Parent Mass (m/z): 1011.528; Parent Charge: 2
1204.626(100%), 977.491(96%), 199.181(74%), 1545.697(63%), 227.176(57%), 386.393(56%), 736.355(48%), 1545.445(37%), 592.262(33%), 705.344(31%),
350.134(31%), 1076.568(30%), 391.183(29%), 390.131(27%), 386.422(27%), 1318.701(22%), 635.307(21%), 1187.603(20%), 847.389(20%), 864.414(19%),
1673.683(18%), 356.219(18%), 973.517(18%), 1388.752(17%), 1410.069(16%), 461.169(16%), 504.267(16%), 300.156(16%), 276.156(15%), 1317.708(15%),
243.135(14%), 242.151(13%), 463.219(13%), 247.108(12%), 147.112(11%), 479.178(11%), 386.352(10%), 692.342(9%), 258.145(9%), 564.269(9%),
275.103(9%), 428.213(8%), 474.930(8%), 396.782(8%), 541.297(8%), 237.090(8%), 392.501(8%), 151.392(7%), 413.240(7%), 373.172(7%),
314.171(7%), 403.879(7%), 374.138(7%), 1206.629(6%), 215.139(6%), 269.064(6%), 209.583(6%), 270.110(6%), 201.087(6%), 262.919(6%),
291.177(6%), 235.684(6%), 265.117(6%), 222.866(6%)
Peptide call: IIEYDAIQVLQTMIDEK (confidence 99%)
Calculated monoisotopic mass: 2021.0391 Da; Share of listed intensity explained: 61%; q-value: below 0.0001; From protein: tRNA (guanine-N(7)-)-methyltransferase (trmB, A0A0B7H118); Neutral mass: 2021.041 Da; Residues whose order the peaks leave open: Y4-D5
Interpreted peaks: {"147.112": "y1", "199.181": "a2", "215.139": "int IE-CO", "227.176": "b2", "242.151": "int IQ", "243.135": "int IE", "258.145": "y2-H2O", "276.156": "y2", "300.156": "int DAI", "350.134": "int YDA", "356.219": "b3", "373.172": "y3-H2O", "391.183": "y3", "428.213": "int DAIQ", "463.219": "int YDAI", "479.178": "int EYDA", "504.267": "y4", "635.307": "y5", "705.344": "b6", "736.355": "y6", "847.389": "y7-NH3", "864.414": "y7", "977.491": "y8", "1076.568": "y9", "1187.603": "y10-NH3", "1204.626": "y10", "1317.708": "y11", "1318.701": "y11 M+1", "1388.752": "y12"}

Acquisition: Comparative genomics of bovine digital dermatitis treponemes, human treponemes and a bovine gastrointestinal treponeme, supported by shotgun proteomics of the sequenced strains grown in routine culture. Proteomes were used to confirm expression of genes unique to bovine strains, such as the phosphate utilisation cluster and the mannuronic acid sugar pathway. Experimental condition: organism: Treponema phagedenis; material: cell pellet. Cleavage enzyme: trypsin. Recorded on Q Exactive.